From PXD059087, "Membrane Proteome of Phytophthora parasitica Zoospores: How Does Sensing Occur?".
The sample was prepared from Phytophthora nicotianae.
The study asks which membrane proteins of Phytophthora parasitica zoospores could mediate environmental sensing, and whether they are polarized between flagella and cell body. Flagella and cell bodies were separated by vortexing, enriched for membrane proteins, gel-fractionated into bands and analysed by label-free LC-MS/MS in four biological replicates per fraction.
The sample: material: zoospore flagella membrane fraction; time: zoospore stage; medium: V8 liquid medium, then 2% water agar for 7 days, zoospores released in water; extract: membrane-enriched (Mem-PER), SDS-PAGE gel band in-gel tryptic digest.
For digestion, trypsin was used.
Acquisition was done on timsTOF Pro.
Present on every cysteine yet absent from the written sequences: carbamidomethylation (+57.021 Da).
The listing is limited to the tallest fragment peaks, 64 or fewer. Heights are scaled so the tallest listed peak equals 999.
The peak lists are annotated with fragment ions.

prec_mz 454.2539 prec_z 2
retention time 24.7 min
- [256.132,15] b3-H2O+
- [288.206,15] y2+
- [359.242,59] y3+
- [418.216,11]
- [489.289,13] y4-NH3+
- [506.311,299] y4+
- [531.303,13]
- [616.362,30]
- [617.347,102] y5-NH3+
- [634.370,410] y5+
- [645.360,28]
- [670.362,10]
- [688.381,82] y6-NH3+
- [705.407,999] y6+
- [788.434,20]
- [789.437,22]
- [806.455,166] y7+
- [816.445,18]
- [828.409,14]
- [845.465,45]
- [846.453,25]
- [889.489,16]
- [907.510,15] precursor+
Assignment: TTAQFALR, probability 99%
Elemental formula: C40H66N12O12
Error: +1.0 ppm
Share of listed intensity explained: 90%
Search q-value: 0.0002
Precursor neutral mass: 906.493 Da
Specificity: one end was not made by the enzyme
Residues the ladder does not order: L7-R8